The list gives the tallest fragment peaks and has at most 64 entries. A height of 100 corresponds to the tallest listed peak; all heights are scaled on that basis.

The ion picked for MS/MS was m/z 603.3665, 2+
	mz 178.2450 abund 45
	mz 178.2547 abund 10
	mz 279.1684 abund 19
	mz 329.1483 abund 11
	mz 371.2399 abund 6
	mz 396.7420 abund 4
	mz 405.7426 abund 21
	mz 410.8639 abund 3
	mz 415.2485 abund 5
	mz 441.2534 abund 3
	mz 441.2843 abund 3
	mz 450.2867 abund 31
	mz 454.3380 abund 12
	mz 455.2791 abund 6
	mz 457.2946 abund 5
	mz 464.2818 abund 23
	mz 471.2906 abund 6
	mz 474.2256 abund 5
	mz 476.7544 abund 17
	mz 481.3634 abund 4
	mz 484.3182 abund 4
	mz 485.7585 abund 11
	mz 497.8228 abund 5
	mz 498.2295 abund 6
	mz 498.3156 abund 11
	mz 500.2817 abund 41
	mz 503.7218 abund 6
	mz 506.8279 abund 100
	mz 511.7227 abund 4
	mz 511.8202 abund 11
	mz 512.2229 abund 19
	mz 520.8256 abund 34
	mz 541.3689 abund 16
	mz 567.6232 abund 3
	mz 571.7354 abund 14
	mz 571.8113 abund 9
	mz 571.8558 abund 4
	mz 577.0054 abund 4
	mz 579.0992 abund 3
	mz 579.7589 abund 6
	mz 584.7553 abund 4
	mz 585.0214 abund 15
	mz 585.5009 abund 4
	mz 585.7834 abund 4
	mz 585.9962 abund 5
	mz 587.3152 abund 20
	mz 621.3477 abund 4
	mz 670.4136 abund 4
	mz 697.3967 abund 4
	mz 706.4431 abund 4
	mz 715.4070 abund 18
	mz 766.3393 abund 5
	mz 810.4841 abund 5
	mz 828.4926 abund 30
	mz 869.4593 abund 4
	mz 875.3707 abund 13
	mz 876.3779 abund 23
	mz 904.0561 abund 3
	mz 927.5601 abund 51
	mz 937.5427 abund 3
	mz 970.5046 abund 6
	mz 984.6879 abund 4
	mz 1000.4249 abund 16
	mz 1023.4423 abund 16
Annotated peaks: y2 = 279.1684, b3 = 371.2399, b7-18^2 = 405.7426, internal KLVL = 454.3380, b8-18^2 = 455.2791, b8^2 = 464.2818, b4 = 500.2817, b9-18^2 = 511.8202, b9^2 = 520.8256, b5 = 587.3152, b6-18 = 697.3967, y6 = 706.4431, b6 = 715.4070, b7-18 = 810.4841, b7 = 828.4926, b8 = 927.5601
ID: RTLESKLVLF
Reliability: 99%
Modified residues: none
Elemental formula: C56H96N14O15
Backbone bonds with an ion: 7 of 9
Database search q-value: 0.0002
Taxon: Homo sapiens

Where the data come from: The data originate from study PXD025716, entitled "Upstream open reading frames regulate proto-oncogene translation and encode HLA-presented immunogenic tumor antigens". The biological material was derived from Homo sapiens. Experimental condition: material: CD34-enriched hematopoietic progenitor cells from mobilized blood; clinical group: benign (no hematological malignancy); extract: HLA class I peptides (W6/32 immunoaffinity); method: nano-LC-MS/MS, Orbitrap Fusion Lumos, CID, positive. Protease digestion: not performed. The experiment used CID for fragmentation.